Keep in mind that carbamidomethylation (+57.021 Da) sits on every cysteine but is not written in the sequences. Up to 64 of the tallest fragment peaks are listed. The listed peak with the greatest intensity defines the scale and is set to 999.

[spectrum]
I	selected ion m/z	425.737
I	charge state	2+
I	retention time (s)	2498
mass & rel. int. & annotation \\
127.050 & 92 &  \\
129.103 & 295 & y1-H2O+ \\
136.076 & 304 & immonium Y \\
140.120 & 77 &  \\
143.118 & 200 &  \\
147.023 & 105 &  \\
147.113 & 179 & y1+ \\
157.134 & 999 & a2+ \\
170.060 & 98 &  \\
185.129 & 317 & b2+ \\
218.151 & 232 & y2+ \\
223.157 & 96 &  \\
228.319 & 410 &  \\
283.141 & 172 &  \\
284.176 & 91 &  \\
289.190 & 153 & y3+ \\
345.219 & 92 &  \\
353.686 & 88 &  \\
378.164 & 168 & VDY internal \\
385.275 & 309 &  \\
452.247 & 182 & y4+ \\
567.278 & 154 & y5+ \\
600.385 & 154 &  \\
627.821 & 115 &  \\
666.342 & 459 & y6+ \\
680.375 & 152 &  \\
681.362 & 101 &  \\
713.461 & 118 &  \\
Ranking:
1) AIVDYAAK (secure, 99%)
Theoretical neutral mass: 849.4596 Da | Matched intensity: 58% | Backbone bonds with an ion: 6 of 7 | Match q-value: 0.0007 | Protein: Dihydrolipoyllysine-residue succinyltransferase component of 2-oxoglutarate dehydrogenase complex (sucB, A0AAX2J5S3) | Neutral mass: 849.459 Da | Order taken from the database: A1-I2

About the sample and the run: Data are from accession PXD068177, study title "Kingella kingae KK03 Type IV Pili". The sample derives from Kingella kingae PYKK081. Sample details: strain: KK03; genotype: wild type; material: purified type IV pili; medium: chocolate agar. Peptides were produced with trypsin as the protease. MS instrument: Orbitrap Exploris 480.